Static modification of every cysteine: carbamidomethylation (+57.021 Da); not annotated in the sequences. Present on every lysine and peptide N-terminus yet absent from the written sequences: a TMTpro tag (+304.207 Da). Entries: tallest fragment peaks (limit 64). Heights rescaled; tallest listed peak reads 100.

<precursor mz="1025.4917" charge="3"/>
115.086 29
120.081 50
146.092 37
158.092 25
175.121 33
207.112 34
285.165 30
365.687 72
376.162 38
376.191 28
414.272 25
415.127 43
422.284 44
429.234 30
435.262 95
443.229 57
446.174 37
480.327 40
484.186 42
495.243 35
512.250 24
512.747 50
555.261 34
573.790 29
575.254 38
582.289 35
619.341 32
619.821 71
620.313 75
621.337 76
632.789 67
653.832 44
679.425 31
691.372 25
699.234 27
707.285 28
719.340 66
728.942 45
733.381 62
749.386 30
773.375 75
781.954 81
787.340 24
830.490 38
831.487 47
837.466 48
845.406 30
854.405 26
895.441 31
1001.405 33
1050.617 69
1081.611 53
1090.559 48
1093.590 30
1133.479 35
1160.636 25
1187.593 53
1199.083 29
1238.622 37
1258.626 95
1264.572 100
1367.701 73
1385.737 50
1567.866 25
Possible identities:
1. NAEEFELTNIDMVQCDVCLLSNR: 0.90
Chemical formula: C122[13C]7H209N33[15N]2O45S3
Theoretical neutral mass: 3073.4479 Da
Matched intensity: 14%
Bond coverage: 6 of 22
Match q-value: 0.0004
Organism: Homo sapiens
Measured neutral mass: 3073.453 Da
What each peak is:
y1: 175.121
y3: 376.191
y10: 1264.572
y10++: 632.789
b3: 619.341
b5: 895.441
b8: 1238.622
y1-NH3: 158.092
imm(F): 120.081

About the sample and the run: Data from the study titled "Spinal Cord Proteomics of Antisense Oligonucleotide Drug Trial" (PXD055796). In terms of species, the sample is from Homo sapiens. Experimental condition: run type: fraction series; material: spinal cord tissue; extract: high-pH reversed-phase peptide fraction; fraction: 60. Proteins were proteolysed with trypsin. These are HCD spectra acquired on Orbitrap Astral.